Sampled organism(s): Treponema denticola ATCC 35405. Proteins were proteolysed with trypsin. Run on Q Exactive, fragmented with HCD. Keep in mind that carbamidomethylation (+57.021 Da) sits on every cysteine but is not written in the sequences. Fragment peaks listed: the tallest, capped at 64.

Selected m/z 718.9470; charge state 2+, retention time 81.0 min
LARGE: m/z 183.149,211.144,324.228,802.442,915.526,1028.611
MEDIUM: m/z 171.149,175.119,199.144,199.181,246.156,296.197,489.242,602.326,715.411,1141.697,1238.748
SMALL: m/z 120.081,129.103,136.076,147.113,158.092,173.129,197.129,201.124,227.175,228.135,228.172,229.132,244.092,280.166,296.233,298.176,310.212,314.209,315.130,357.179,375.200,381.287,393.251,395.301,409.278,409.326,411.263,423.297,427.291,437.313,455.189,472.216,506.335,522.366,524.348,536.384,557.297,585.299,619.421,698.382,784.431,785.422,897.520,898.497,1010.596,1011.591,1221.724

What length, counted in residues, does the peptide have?
It has 13 residues.

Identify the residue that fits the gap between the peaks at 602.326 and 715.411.
The interval measures 113.085 and matches leucine or isoleucine (L/I), residue mass 113.084.

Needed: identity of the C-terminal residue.
Arginine, R.

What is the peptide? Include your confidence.
VVPLLISLINEAR
Estimated confidence: 0.99
Lower-ranked matches: n/a

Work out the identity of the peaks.
158.092  y1-NH3+
171.149  a2+
173.129  internal IS-CO
175.119  y1+
183.149  internal PL-CO
197.129  internal VP
199.144  b2+
199.181  internal LL-CO
201.124  internal IS
211.144  internal PL
227.175  internal LL
228.135  internal IN
229.132  y2-NH3+
244.092  internal NE
246.156  y2+
296.197  b3+
310.212  internal VPL
314.209  internal LIS
315.130  internal NEA
324.228  internal PLL
357.179  internal INE
375.200  y3+
381.287  a4+
409.278  b4+
423.297  internal VPLL
427.291  internal LLIS
437.313  internal PLLI
472.216  y4-NH3+
489.242  y4+
522.366  b5+
524.348  internal PLLIS
585.299  y5-NH3+
602.326  y5+
698.382  y6-NH3+
715.411  y6+
784.431  y7-H2O+
785.422  y7-NH3+
802.442  y7+
897.520  y8-H2O+
898.497  y8-NH3+
915.526  y8+
1010.596  y9-H2O+
1011.591  y9-NH3+
1028.611  y9+
1141.697  y10+
1221.724  y11-NH3+
1238.748  y11+

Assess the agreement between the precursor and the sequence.
A theoretical m/z of 718.9454 puts the error at +2.2 ppm.